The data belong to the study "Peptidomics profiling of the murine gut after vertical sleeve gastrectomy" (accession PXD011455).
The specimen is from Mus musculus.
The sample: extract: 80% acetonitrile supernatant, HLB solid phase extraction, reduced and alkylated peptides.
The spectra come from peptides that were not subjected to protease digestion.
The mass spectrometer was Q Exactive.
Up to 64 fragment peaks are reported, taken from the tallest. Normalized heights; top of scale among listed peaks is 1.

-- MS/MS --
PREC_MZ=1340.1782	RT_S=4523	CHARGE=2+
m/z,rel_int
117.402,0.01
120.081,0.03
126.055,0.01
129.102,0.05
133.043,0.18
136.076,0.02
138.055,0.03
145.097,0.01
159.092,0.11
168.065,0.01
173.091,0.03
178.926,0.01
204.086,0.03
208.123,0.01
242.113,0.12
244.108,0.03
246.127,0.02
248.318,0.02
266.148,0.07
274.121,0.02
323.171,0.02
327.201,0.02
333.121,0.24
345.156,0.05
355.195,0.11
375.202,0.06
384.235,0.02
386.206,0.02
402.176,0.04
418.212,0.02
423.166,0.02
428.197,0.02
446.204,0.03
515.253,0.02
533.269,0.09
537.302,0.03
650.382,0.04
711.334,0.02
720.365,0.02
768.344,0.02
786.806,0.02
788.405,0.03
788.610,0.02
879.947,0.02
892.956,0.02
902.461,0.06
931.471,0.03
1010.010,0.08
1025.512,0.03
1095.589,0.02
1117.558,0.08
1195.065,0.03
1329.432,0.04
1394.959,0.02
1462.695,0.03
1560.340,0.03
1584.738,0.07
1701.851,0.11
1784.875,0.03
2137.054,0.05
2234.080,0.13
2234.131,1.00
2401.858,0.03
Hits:
- TAC(+57.02)LPPAGTILPRNYVC(+57.02)YVTGWGL: probable
Formula: C122H187N31O33S2
Calculated monoisotopic mass: 2678.3349 Da
From protein: Chymotrypsin-like elastase family member 2A (Cela2a, P05208)
Organism: Mus musculus
Order not fixed by the main ion series: T1-A2, P6-A7, G8-L11, P12-V19, T20-G21, W22-L24
What each peak is: 133.043 [imm(C(cam))], 136.076 [imm(Y)], 145.097 [a2], 159.092 [imm(W)], 173.091 [b2], 244.108 [int(GW)], 246.127 [int(C(+57.02)L-CO)], 266.148 [int(PPA)], 274.121 [int(C(+57.02)L)], 323.171 [int(PPAG)], 333.121 [b3], 345.156 [int(AC(+57.02)L)], 375.202 [y3], 402.176 [int(TGWG)], 418.212 [a4], 423.166 [int(YVC(+57.02))], 428.197 [b4-H2O], 446.204 [b4], 515.253 [y5-H2O], 533.269 [y5], 537.302 [int(PPAGTI)], 711.334 [b7], 1095.589 [b11], 1117.558 [y20++], 1584.738 [y13], 2137.054 [y19], 2234.131 [y20]